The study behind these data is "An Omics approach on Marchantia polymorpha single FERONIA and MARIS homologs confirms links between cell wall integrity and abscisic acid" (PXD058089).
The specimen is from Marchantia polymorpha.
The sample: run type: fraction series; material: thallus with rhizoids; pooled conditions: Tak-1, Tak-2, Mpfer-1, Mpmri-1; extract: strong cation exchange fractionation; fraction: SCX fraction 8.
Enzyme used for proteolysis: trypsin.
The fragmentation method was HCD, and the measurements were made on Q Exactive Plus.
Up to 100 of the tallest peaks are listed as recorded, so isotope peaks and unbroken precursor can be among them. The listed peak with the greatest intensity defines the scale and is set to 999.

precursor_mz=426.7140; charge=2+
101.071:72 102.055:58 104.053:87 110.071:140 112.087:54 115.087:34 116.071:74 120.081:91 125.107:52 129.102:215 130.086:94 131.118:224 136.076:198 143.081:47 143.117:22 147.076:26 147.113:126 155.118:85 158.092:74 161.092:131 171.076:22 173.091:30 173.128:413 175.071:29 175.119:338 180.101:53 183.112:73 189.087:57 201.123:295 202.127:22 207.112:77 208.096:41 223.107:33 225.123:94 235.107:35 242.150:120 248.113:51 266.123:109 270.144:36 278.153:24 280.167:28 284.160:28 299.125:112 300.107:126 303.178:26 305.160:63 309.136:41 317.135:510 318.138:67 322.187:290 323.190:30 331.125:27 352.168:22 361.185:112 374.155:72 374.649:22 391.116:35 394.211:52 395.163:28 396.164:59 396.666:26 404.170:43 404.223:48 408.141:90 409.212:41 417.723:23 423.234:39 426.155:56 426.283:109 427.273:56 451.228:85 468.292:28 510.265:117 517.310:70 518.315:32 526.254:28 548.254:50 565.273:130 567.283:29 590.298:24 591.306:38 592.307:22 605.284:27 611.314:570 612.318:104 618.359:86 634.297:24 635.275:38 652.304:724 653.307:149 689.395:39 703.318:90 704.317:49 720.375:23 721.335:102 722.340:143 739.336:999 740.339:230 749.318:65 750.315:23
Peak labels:
y1	175.119
y2	322.187
y3	451.228
y4	565.273
y5	652.304
y6	739.336
b2	201.123
y1-17	158.092
y2-17	305.160
y5-18	634.297
y5-17	635.275
b2-18	183.112
b3-18	270.144
a2	173.128
internal SS-28	147.076
internal SS	175.071
internal SNE	331.125
immonium E	102.055
immonium R-17	112.087
immonium F	120.081
b2 M+1	202.127
y2 M+1	323.190
y5 M+1	653.307
y6 M+1	740.339
Sequence: LSSNEFR
Match confidence: firm
Molecular formula: C36H57N11O13 | Precursor mass error: -0.3 ppm | Intensity explained: 42% | From protein: Elongation factor P (AXG93_3158s1010, A0A176VM00) | Location: 54-60 | Species: Marchantia polymorpha | Measured neutral mass: 851.413 Da | Termini: one end was not made by the enzyme